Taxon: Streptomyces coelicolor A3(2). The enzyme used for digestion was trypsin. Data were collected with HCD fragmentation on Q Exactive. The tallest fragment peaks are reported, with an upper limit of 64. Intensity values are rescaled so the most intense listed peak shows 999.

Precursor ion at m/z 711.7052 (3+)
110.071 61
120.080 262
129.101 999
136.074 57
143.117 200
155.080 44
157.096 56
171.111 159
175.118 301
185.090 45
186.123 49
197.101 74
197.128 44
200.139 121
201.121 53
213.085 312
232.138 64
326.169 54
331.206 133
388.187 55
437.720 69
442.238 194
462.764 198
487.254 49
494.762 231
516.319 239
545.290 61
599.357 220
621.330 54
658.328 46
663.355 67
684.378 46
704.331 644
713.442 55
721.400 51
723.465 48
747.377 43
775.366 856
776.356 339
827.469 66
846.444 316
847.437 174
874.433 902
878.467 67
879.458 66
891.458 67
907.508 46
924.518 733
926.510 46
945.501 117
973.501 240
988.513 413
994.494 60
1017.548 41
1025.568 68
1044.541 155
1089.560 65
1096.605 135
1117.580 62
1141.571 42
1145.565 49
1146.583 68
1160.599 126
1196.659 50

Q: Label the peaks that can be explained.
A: 175.118 = y1, 232.138 = y2, 331.206 = y3, 516.319 = y5, 663.355 = y6, 891.458 = y8, 988.513 = y9, 494.762 = y9^2, 1089.560 = y10, 545.290 = y10^2, 1160.599 = y11, 846.444 = y16^2, 442.238 = b4, 704.331 = b6, 775.366 = b7, 388.187 = b7^2, 874.433 = b8, 437.720 = b8^2, 973.501 = b9, 487.254 = b9^2, 1044.541 = b10, 599.357 = y6-CH4SO, 827.469 = y8-CH4SO, 924.518 = y9-CH4SO, 462.764 = y9-CH4SO^2, 1025.568 = y10-CH4SO, 1096.605 = y11-CH4SO, 621.330 = y12-H2O^2, 197.101 = b2-NH3, 747.377 = a7, 945.501 = a9, 129.101 = int. VG-CO, 143.117 = int. AV-CO, 157.096 = int. VG, 171.111 = int. AV, 185.090 = int. PD-CO, 186.123 = int. GK, 213.085 = int. PD, 326.169 = int. PDL, 120.080 = F immonium

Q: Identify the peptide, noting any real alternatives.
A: {"GRLDFDAVVATPDLM(+15.99)GKVGR": 0.99}

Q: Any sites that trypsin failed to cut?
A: missed=2; after R2 and K17.

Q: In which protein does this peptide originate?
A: Large ribosomal subunit protein uL1 (rplA, P48950), residues 107 to 126.

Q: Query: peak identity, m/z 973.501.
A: Ion: b9. m/z: 973.501. Corresponds to the first 9 residues (GRLDFDAVV), charge 1+.